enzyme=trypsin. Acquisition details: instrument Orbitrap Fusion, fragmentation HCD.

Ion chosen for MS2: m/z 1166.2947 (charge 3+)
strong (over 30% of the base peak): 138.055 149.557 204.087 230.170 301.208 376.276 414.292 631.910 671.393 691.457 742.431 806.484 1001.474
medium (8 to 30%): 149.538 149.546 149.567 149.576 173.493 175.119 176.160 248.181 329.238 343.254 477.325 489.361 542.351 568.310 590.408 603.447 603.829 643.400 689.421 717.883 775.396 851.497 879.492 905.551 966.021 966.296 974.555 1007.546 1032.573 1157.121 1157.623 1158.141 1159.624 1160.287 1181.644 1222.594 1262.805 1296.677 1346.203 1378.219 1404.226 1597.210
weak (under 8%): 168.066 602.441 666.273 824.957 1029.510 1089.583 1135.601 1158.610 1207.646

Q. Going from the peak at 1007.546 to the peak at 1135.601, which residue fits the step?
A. The separation is 128.055, consistent with glutamine (Q) at residue mass 128.059.

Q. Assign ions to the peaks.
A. y1 +K(tmt) 376.276; y2 +T 477.325; y3 +L 590.408; y4 +T 691.457; y5 +N(deam) 806.484; y6 +V 905.551; y7 +K(tmt) 1262.805; y7²⁺ 631.910; y8²⁺ +D 689.421; y13²⁺ 974.555; y15²⁺ +DD 1089.583; y17²⁺ +AL 1181.644; b1 +(tmt)-A 301.208; b2 +L 414.292; b3 +Q 542.351; b4 +E 671.393; b5 +A 742.431; b6 +H 879.492; b7 +Q 1007.546; b8 +Q 1135.601; b8²⁺ 568.310; b9²⁺ +A 603.829; b11²⁺ +LD 717.883; b12²⁺ +D 775.396; b19²⁺ 1296.677; b20²⁺ +V 1346.203; a4 643.400; a6 851.497; prec-H2O³⁺ 1160.287; tag ion 230.170

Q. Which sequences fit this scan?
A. (tmt)-ALQEAHQQALDDLQAEEDK(tmt)VN(deam)TLTK(tmt)
Est. probability: 0.99
Not ruled out: none found

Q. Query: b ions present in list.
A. b1, b2, b3, b4, b5, b6, b7, b8, b9, b11, b12, b19 and b20.

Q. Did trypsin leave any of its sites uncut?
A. Yes, 1: after K19.

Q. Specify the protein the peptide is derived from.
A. Myosin-7 (MYH7, P79293), residues 998 to 1022; number of other genes with the same peptide: 22.

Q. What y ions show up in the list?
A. y1, y2, y3, y4, y5, y6, y7, y8, y13, y15 and y17.